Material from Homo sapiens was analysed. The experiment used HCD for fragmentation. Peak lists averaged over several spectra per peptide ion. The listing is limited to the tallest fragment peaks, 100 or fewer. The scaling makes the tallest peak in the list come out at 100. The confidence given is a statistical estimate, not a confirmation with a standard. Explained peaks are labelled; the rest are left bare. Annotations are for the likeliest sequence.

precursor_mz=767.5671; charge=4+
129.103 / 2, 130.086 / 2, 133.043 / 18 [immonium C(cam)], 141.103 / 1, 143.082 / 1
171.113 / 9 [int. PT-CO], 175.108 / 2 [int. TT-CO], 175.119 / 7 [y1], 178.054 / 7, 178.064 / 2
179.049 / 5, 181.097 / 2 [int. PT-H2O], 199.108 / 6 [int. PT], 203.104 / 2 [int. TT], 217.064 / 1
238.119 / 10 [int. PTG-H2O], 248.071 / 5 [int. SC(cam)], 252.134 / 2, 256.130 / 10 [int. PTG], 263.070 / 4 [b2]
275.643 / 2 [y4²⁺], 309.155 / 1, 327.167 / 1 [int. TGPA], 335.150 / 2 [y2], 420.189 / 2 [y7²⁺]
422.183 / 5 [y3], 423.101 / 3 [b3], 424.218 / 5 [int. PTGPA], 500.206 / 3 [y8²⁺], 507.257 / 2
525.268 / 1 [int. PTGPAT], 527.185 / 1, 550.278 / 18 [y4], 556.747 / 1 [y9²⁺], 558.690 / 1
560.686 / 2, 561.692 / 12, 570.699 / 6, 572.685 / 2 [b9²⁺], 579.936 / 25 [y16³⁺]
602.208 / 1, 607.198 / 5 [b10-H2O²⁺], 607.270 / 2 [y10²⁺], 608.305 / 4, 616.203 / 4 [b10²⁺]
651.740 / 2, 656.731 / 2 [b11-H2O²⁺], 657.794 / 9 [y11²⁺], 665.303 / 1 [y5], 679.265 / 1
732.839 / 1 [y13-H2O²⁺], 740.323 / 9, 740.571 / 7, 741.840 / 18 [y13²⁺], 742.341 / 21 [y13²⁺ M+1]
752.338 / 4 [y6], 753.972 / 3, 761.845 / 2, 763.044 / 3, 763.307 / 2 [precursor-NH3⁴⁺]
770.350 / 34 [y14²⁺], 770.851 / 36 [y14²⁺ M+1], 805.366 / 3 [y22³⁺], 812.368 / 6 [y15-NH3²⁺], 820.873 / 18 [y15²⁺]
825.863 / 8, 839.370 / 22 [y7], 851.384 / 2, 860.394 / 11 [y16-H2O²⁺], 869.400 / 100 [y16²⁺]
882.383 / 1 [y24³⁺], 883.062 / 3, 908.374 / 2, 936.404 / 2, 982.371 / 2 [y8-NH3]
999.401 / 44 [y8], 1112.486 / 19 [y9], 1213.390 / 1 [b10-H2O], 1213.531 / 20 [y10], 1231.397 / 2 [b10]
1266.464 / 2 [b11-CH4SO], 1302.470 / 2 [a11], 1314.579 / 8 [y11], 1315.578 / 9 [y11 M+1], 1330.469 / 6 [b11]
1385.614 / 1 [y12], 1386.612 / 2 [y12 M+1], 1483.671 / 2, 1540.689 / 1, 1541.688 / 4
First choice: M(ox)DC(cam)C(cam)ASRSC(cam)SVPTGPATTIC(cam)SSDKSC(cam)R (confident, 99%)
PTMs: oxidation on M1, carbamidomethylation on C3, carbamidomethylation on C4, carbamidomethylation on C9, carbamidomethylation on C20 and carbamidomethylation on C26; Chemical formula: C115H195N39O47S6; Monoisotopic mass: 3066.2392 Da; From protein: Keratin-associated protein 3-2 (KRTAP3-2, Q9BYR7); Species: Homo sapiens; Order taken from the database: M1-D2, C4-A5, S6-C9